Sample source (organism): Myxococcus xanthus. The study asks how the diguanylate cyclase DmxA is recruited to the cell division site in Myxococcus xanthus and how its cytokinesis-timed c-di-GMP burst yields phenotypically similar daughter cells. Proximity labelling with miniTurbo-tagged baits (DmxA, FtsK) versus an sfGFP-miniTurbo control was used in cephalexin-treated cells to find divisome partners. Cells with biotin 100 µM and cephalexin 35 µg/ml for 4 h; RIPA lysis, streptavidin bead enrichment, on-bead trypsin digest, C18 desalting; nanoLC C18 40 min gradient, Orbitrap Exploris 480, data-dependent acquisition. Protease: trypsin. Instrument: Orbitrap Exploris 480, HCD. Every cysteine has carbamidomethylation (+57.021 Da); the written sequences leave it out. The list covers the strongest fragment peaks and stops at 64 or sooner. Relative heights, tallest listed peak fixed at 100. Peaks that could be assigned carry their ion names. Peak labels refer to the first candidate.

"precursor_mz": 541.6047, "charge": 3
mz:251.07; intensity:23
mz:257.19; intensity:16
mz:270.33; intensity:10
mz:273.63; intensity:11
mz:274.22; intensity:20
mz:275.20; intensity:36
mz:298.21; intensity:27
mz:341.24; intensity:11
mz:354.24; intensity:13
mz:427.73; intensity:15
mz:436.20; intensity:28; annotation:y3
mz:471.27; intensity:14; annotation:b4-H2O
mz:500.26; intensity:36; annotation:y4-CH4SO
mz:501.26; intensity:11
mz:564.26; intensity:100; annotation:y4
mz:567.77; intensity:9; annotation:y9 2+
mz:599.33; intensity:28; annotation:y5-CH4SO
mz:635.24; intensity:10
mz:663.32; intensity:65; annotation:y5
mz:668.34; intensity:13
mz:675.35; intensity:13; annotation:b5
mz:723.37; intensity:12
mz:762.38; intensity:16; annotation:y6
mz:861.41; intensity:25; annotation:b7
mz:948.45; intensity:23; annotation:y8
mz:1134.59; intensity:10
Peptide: ILDFWGEVVQM(ox)NR
Certainty: very strong
Elemental formula: C73H111N19O21S | Monoisotopic mass: 1621.7923 Da | Precursor mass error: +0.0 ppm | Intensity explained: 60% | Neutral mass: 1621.792 Da